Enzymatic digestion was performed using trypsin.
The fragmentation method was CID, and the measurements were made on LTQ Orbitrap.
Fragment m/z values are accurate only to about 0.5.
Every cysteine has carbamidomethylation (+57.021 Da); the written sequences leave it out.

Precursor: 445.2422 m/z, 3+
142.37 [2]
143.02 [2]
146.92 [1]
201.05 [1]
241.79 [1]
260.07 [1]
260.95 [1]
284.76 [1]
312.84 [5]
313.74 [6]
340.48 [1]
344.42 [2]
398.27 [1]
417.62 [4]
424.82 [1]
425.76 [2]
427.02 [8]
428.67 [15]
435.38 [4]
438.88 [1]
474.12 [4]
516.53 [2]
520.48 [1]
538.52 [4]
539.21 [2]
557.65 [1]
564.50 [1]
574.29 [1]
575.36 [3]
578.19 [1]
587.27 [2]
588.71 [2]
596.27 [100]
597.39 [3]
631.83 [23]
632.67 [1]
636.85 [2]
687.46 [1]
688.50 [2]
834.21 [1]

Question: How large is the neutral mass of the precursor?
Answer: It is 1332.705 Da, since (m/z − 1.00728) × 3 gives that value.

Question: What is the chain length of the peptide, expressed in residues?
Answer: 12 amino acid residues.

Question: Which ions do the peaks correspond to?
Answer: 596.27 -> y10(2+), 631.83 -> y11(2+)

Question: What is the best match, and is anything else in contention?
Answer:
  AADEIADM(+15.99)LIKK [confident, 99%]